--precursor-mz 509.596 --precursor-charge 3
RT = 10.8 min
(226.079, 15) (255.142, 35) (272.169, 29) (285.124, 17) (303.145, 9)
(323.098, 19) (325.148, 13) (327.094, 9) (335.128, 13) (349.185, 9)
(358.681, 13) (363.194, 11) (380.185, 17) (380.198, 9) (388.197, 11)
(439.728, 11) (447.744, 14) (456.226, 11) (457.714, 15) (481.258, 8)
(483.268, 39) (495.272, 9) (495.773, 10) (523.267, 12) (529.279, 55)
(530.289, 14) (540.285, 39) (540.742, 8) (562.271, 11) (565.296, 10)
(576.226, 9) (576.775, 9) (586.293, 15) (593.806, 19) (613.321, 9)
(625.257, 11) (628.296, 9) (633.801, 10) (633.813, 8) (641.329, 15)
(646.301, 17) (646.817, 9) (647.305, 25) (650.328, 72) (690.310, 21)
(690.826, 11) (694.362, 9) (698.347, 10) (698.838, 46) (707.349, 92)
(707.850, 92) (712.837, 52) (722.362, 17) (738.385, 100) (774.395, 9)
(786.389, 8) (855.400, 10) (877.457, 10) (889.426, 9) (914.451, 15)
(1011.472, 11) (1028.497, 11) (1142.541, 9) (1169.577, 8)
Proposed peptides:
- LNNQYRPTGPNPR - 99%
Mods: none
Elemental formula: C65H103N23O20
Intensity explained: 52%
Bonds covered: 9 of 12
Protein match: Myeloperoxidase (Mpo, P11247)
Location: 486-498
Taxon: Mus musculus
Precursor neutral mass: 1525.766 Da
Order not shown by the fragments: N3-Q4, P10-N11, P12-R13
Explained peaks:
| m/z | ion |
|---|---|
| 255.142 | y2-17 |
| 272.169 | y2 |
| 325.148 | b3-17 |
| 447.744 | y8^2 |
| 483.268 | y4 |
| 529.279 | y9^2 |
| 540.285 | y5 |
| 562.271 | internal NQYR |
| 641.329 | y6 |
| 650.328 | y11^2 |
| 698.347 | y12-18^2 |
| 698.838 | y12-17^2 |
| 707.349 | y12^2 |
| 707.850 | y12^2+i |
| 738.385 | y7 |
| 877.457 | y8-17 |

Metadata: The biological source of the sample is Mus musculus. The study asks how macrophage metabolism and proteome are reprogrammed in two mouse models of beta-globin disorders: Berkeley sickle cell mice (Berk-ss) and beta-thalassemia mice (Hbbth3/+). Both are compared with background C57BL6/J mice. Spleen macrophages, liver macrophages and peripheral blood mononuclear cells were profiled by metabolomics and proteomics. Conditions of this sample: material: spleen macrophages; health: beta-thalassemia; genotype: Hbbth3/+ (heterozygous beta1/beta2 globin deletion). The protease here was trypsin. The instrument was timsTOF Pro 2.